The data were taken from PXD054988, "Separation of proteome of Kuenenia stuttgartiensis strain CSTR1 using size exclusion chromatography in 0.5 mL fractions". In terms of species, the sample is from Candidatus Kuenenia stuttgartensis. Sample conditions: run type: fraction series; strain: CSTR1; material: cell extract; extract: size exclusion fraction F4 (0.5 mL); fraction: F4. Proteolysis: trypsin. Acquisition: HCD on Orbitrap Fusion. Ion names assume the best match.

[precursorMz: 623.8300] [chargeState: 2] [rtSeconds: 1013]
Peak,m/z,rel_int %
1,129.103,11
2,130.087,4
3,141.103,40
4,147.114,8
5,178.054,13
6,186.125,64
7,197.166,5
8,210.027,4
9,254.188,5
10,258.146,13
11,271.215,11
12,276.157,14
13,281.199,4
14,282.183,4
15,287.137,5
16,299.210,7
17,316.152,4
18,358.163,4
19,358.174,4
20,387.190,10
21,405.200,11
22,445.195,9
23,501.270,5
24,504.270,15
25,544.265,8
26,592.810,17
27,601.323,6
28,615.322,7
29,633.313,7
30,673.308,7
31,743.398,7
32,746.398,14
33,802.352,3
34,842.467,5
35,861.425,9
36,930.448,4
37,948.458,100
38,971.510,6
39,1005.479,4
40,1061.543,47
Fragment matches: y1-H2O at 129.103; y1-NH3 at 130.087; y1 at 147.114; b1 at 186.125; y2-H2O at 258.146; a2 at 271.215; y2 at 276.157; b2-H2O at 281.199; b2-NH3 at 282.183; b2 at 299.210; int. ISD at 316.152; int. DIE at 358.163; y3-H2O at 387.190; y3 at 405.200; int. SDIE at 445.195; b4 at 501.270; y4 at 504.270; precursor-NH3++ at 615.322; y5 at 633.313; b6 at 743.398; y6 at 746.398; b7 at 842.467; y7 at 861.425; y8-H2O at 930.448; y8 at 948.458; b8 at 971.510; y9 at 1061.543
Proposed sequence: [+57.0215]-KISDIEVEEK (strong); K[+57.0215]ISDIEVEEK (very weak)
Modified residues: carbamidomethylation on the N-terminus
Molecular formula: C53H91N13O21
Precursor error: +0.2 ppm
Intensity explained: 77%
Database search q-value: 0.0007